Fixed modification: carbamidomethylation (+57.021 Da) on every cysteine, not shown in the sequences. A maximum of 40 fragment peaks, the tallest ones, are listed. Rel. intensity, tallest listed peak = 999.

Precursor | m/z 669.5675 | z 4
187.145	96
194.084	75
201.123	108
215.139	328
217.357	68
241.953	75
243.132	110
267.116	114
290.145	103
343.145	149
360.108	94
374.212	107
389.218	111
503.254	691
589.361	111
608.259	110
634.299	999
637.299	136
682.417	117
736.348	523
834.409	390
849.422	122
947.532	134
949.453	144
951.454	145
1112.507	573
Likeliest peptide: ITNEMFIQM(ox)TQPIYDSLMNVDR 85%
Formula: C115H183N29O38S3
Error: -1.2 ppm
Explained intensity: 73%
Bond coverage: 10 of 21
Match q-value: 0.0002
Neutral mass: 2674.241 Da
Stretches of unproven order: I1-T2, N3-F6, Q8-I13, S16-L17, D21-R22
Matched peaks: a2 187.15, internal SL 201.12, b2 215.14, y2 290.15, y3 389.22, y4 503.25, y5 634.30, b6 736.35, y7 834.41, b7 849.42, y8 949.45, y9 1112.51

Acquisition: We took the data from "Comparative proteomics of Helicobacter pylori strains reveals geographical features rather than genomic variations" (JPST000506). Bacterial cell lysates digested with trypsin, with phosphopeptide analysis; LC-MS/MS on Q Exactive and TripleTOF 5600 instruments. Experimental condition: organism: Helicobacter pylori. The enzyme used for digestion was trypsin.